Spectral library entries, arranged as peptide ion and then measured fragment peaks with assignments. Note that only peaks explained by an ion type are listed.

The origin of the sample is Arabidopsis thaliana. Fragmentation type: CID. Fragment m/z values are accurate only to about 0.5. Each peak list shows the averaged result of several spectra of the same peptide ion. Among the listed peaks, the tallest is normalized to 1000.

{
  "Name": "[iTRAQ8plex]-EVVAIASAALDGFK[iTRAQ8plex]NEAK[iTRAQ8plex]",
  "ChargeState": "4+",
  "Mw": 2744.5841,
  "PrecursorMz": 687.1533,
  "mz": [451.50,522.47,558.88,615.50,651.55,673.12,701.60,703.54,758.97,765.77,766.66,774.98,850.96,886.61,930.23,991.56],
  "intensity": [437,506,721,415,130,305,652,164,528,1000,212,128,415,157,272,145],
  "annotation": ["y1+","y2+","b9++","b10++","y3+","b11++ or y6++","b12++","b4+","y8++","y4+","y4+ 13C","b13++","y10++","y11++","y12++","b14++"]
}
Assignment confidence: near certain